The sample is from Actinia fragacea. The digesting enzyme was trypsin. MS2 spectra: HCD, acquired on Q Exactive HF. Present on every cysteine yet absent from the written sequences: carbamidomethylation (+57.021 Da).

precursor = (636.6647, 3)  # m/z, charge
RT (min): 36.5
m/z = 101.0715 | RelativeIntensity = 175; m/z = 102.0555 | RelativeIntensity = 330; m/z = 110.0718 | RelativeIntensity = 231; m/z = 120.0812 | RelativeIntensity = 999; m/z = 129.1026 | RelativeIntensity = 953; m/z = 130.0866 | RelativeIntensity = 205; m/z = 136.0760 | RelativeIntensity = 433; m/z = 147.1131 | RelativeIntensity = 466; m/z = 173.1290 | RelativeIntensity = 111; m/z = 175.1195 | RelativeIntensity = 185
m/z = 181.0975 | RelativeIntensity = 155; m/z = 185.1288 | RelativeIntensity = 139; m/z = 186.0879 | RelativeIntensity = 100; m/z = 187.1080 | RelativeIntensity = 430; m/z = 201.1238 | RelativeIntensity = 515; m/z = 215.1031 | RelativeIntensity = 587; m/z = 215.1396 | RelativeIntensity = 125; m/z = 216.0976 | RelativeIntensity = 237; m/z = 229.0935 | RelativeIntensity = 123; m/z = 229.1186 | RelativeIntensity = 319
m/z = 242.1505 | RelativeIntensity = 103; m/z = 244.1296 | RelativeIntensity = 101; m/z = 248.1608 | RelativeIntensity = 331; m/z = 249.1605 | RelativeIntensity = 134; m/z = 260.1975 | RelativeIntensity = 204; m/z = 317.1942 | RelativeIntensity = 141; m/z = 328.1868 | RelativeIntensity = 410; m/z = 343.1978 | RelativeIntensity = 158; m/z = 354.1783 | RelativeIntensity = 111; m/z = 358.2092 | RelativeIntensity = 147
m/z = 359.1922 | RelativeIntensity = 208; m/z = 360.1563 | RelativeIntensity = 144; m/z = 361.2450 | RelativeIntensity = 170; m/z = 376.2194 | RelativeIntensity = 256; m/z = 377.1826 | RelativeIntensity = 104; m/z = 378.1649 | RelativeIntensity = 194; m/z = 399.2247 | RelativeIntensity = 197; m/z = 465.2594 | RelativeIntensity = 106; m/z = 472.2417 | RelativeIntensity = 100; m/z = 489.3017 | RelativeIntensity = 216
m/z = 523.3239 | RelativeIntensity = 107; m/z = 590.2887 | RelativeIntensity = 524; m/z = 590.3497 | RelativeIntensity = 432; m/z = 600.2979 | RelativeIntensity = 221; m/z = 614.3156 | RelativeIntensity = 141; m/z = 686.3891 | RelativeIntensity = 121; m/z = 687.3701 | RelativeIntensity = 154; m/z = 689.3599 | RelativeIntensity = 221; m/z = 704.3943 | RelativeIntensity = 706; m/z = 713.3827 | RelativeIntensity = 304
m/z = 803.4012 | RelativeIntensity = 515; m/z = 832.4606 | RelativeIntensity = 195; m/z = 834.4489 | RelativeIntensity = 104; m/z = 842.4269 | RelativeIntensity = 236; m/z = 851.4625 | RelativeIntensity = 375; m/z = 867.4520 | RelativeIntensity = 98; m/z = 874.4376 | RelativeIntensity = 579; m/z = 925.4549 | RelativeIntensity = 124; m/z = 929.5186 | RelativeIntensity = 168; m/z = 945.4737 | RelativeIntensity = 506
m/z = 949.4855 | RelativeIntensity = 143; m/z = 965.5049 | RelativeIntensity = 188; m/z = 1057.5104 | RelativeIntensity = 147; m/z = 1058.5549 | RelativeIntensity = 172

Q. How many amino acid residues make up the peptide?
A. The peptide has 17 residues.

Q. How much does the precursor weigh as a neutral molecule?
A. M = (m/z − 1.00728) × 3 = 1906.972 Da.

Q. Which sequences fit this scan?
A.
  VEDKGALETNFNTLQTK - firm

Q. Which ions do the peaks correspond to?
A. 147.1131: y1, 248.1608: y2, 376.2194: y3, 489.3017: y4, 590.3497: y5, 704.3943: y6, 851.4625: y7, 965.5049: y8, 229.1186: b2, 472.2417: b4, 600.2979: b6, 713.3827: b7, 842.4269: b8, 1057.5104: b10, 129.1026: y1-H2O, 130.0866: y1-NH3, 358.2092: y3-H2O, 359.1922: y3-NH3, 686.3891: y6-H2O, 687.3701: y6-NH3, 925.4549: b9-H2O, 201.1238: a2, 185.1288: internal AL, 215.1396: internal TL, 216.0976: internal TN, 242.1505: internal LQ, 244.1296: internal DK, 343.1978: internal TLQ, 101.0715: Imm-Q, 102.0555: Imm-E, 120.0812: Imm-F

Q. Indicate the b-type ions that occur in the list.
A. b2, b4, b6, b7, b8 and b10.

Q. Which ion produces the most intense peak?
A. Identity of m/z 120.0812: Imm-F - the immonium ion of phenylalanine.

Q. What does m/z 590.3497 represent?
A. The peak at m/z 590.3497 comes from y5, that is, the last 5 residues (TLQTK), charge 1+.